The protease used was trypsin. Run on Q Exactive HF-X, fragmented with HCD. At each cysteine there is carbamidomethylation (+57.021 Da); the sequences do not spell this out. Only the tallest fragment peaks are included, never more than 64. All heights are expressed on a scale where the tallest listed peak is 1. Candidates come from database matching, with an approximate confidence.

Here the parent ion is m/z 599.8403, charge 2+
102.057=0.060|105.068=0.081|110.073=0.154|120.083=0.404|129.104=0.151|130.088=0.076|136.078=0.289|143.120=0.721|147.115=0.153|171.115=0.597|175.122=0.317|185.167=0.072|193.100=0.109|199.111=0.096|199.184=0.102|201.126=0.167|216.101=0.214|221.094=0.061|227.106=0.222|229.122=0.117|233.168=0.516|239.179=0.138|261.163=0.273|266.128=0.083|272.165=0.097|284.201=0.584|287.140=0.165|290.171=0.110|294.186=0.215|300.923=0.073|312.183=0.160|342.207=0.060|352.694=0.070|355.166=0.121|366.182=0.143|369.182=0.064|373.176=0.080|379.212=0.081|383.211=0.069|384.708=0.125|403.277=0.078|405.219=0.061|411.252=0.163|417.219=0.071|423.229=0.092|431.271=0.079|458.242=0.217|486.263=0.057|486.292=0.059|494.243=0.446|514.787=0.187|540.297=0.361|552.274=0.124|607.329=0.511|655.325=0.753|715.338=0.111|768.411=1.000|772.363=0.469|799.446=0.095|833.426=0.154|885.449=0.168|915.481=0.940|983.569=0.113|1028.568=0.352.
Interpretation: GILFLDEVHR [confident, 99%]
PTMs: none
Elemental formula: C55H87N15O15
Error: +12.9 ppm
Share of listed intensity explained: 60%
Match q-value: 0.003
Protein: Putative transcriptional regulator (NifA/NtrC family), LevR (BTBSAS_40058, A0A1D2KTN0)
Residues: 217-226
Organism: Brochothrix thermosphacta
Fragment annotation:
| m/z | ion |
|---|---|
| 102.057 | imm E |
| 110.073 | imm H |
| 120.083 | imm F |
| 143.120 | a2 |
| 171.115 | b2 |
| 175.122 | y1 |
| 201.126 | internal-LD-CO |
| 229.122 | internal-LD |
| 233.168 | internal-LF-CO |
| 261.163 | internal-LF |
| 284.201 | b3 |
| 312.183 | y2 |
| 366.182 | internal-EVH |
| 384.708 | y6++ |
| 403.277 | a4 |
| 411.252 | y3 |
| 431.271 | b4 |
| 458.242 | y7++ |
| 514.787 | y8++ |
| 540.297 | y4 |
| 655.325 | y5 |
| 768.411 | y6 |
| 915.481 | y7 |
| 1028.568 | y8 |